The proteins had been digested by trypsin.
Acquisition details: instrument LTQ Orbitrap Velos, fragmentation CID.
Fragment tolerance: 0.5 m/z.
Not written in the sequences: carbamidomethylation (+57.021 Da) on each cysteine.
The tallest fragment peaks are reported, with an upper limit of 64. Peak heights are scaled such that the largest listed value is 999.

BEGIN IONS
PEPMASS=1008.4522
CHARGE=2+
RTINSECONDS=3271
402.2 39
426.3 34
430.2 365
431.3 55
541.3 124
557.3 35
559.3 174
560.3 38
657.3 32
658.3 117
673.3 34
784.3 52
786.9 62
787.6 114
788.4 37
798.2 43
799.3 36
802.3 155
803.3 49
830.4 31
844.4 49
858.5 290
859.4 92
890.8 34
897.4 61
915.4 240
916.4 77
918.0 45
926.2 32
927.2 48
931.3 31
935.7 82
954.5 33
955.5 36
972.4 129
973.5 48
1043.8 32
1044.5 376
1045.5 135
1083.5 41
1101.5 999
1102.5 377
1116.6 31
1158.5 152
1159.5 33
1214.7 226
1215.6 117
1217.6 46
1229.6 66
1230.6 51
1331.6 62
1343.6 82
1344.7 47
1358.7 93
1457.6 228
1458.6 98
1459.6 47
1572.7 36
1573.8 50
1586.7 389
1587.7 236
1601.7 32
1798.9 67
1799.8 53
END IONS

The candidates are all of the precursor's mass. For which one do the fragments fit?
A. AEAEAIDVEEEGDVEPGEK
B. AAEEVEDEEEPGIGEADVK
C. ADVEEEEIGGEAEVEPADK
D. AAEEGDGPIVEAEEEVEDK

ADVEEEEIGGEAEVEPADK, option C. b and y ions matched: 9 for A, 1 for B, 19 for C and 0 for D.

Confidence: 0.99
Ion assignments:
  1101.5 y11+
  1586.7 b15+
  1102.5 y11+ isotope
  1044.5 y10+
  430.2 y4+
  858.5 y8+
  915.4 b8+
  1587.7 b15+ isotope
  1457.6 b14+
  1214.7 y12+
  559.3 y5+
  802.3 b7+
  1158.5 b11+
  1045.5 y10+ isotope
  972.4 b9+
  541.3 y5-H2O+
  658.3 y6+
  1215.6 y12+ isotope
  787.6 y7+
  1458.6 b14+ isotope
  1358.7 b13+
  859.4 y8+ isotope
  1343.6 y13+
  916.4 b8+ isotope
  1229.6 b12+
  897.4 b8-H2O+
  431.3 y4+ isotope
  784.3 b7-H2O+
  1230.6 b12+ isotope
  803.3 b7+ isotope
  973.5 b9+ isotope
  1344.7 y13+ isotope
  1083.5 y11-H2O+
  560.3 y5+ isotope
  788.4 y7+ isotope
  673.3 b6+
  954.5 b9-H2O+
  1159.5 b11+ isotope
  1601.7 y15+